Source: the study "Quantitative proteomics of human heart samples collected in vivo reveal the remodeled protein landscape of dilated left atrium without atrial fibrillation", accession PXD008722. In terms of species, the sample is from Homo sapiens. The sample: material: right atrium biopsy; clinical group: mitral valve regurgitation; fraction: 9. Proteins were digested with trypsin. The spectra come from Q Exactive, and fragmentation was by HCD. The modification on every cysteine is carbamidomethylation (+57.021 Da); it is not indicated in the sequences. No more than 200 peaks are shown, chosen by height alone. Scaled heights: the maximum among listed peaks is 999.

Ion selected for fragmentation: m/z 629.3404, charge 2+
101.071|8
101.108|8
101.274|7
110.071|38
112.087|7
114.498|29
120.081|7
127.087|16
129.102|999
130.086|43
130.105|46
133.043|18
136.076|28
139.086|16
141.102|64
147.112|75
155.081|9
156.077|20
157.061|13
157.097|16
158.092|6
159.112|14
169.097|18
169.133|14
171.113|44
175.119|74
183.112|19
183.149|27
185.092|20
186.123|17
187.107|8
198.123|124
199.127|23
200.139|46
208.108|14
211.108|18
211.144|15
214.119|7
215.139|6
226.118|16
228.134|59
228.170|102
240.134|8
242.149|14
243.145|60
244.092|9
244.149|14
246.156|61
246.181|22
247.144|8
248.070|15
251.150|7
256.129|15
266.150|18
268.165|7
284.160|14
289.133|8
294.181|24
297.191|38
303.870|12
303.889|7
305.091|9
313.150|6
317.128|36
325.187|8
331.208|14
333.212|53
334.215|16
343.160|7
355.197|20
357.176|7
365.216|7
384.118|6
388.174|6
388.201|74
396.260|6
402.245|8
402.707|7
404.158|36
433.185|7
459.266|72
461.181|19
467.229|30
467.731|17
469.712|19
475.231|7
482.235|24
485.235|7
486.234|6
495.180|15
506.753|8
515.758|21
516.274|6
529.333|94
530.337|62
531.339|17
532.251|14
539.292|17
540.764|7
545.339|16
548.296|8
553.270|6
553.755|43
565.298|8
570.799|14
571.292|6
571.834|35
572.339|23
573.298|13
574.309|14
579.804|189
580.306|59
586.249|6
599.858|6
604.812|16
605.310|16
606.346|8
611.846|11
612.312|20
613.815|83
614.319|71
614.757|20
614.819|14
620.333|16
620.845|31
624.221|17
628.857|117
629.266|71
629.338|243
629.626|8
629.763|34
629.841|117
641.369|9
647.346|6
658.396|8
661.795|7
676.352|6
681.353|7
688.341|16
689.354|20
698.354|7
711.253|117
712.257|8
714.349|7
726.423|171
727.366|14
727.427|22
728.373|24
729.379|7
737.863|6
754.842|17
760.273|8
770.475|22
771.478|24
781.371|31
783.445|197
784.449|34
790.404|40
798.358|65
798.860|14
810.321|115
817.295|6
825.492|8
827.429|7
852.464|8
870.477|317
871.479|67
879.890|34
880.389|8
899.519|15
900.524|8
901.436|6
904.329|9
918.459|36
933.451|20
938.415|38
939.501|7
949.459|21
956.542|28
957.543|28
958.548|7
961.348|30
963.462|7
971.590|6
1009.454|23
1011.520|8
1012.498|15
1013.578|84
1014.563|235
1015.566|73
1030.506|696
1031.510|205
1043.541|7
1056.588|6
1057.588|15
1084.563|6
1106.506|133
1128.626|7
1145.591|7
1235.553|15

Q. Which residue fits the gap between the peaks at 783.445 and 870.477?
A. For a gap of 87.032, the match is serine (S), with residue mass 87.032.

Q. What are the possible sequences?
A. VKCSGPGLGAGVR (prob. 99%)

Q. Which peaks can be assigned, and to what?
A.
- 101.108: K immonium
- 112.087: R-NH3 immonium
- 133.043: C(cam) immonium
- 158.092: y1-NH3
- 175.119: y1
- 211.144: b2-NH3
- 228.134: internal GLG
- 228.170: b2
- 242.149: internal LGA
- 268.165: internal PGL
- 305.091: internal CSG
- 325.187: internal GPGL
- 331.208: y3
- 388.201: b3
- 402.245: y4
- 433.185: internal KCSG
- 459.266: y5
- 475.231: b4
- 506.753: y11-H2O++
- 515.758: y11++
- 532.251: b5
- 570.799: y12-H2O++
- 571.292: y12-NH3++
- 579.804: y12++
- 580.306: y12++ isotope
- 620.333: precursor-H2O++
- 629.338: precursor++
- 629.841: precursor++ isotope
- 726.423: y8
- 727.427: y8 isotope
- 783.445: y9
- 784.449: y9 isotope
- 852.464: y10-H2O
- 870.477: y10
- 871.479: y10 isotope
- 1012.498: y11-H2O
- 1030.506: y11
- 1031.510: y11 isotope

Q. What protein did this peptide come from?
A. Filamin-C (FLNC, Q14315), residues 1446 to 1458.

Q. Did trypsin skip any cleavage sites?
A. The count is 1, after K2.

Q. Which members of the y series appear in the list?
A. y1, y3, y4, y5, y8, y9, y10, y11 and y12.